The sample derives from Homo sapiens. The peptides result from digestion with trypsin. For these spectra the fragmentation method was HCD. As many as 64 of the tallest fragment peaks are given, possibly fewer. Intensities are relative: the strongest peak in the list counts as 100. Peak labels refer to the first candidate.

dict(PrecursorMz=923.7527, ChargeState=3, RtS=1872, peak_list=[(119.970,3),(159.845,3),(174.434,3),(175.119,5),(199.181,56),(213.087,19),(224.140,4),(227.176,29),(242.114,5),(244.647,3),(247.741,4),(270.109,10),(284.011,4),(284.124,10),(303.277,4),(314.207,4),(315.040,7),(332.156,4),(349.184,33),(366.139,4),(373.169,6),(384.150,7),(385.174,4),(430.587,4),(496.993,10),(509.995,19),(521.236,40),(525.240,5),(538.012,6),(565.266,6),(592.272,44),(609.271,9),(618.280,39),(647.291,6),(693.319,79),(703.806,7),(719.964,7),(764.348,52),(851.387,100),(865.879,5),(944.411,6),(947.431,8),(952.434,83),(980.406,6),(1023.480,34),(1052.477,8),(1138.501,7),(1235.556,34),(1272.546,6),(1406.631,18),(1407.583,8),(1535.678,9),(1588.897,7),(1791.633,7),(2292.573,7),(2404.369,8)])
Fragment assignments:
175.119 → y1 +R
349.184 → y3 +SS
521.236 → y5 +GD
592.272 → y6 +A
693.319 → y7 +T
764.348 → y8 +A
851.387 → y9 +S
952.434 → y10 +T
1023.480 → y11 +A
1138.501 → y12 +D
1235.556 → y13 +P
618.280 → y13++
1406.631 → y16 +GGG
703.806 → y16++
1535.678 → y17 +E
227.176 → b2 +LL
314.207 → b3 +S
947.431 → b10
332.156 → y3-NH3
609.271 → y13-H2O++
199.181 → a2
213.087 → internal PD
270.109 → internal GPD
284.124 → internal PDA
385.174 → internal PDAT
Possible sequences:
#1 LLSGDSTGSESSIEGGGPDATSATAGDSSR: 0.99
Modified residues: none
Molecular formula: C108H177N33O52
Explained intensity: 80%
Backbone bonds with an ion: 16 of 29
From protein: Protein FAM43A (FAM43A, Q8N2R8)
Protein positions: 381-410
Species: Homo sapiens
Neutral mass: 2768.236 Da
Order not shown by the fragments: G4-E10, S11-I13, G26-D27